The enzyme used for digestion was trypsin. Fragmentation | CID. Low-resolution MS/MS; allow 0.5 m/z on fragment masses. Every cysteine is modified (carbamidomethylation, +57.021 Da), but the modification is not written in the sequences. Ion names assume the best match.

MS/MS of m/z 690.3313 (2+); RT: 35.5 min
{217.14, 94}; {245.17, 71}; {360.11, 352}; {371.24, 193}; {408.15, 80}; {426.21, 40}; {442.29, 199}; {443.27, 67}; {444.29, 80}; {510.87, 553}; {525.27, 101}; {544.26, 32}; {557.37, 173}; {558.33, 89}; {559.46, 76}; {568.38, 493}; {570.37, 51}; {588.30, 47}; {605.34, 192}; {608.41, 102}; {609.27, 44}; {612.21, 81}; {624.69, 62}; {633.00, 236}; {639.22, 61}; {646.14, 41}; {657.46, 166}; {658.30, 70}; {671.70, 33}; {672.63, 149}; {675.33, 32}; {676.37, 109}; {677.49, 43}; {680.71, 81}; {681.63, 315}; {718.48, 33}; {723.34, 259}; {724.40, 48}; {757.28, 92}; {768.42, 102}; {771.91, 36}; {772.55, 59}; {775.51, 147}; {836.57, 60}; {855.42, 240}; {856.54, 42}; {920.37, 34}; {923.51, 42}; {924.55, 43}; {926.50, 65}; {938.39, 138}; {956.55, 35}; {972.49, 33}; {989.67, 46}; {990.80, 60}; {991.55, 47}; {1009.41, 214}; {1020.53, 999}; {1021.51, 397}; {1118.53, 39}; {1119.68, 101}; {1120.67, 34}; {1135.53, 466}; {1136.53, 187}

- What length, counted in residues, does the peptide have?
  It contains 12 residues.

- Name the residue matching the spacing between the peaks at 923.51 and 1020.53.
  The gap is 97.02, which matches proline (P), residue mass 97.05.

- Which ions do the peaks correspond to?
  217.14 is a2, 245.17 is b2, 360.11 is b3, 408.15 is y3, 510.87 is y9^2, 544.26 is b5, 568.38 is y10^2, 608.41 is y5, 609.27 is y5 iso1, 639.22 is b6-H2O, 657.46 is b6, 658.30 is b6 iso1, 681.63 is parent-H2O^2, 723.34 is y6, 724.40 is y6 iso1, 772.55 is b7, 836.57 is y7, 923.51 is y8, 972.49 is b9, 1020.53 is y9, 1021.51 is y9 iso1, 1118.53 is y10-NH3, 1119.68 is b10, 1120.67 is b10 iso1, 1135.53 is y10, 1136.53 is y10 iso1

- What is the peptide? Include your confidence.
  MLDPSIDSLM[Oxidation]NK, probability 99%

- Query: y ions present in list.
  y3, y5, y6, y7, y8, y9 and y10.

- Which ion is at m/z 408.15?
  What appears at m/z 408.15 is y3, namely the last 3 residues (MNK), charge 1+.

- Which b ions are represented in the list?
  b2, b3, b5, b6, b7, b9 and b10.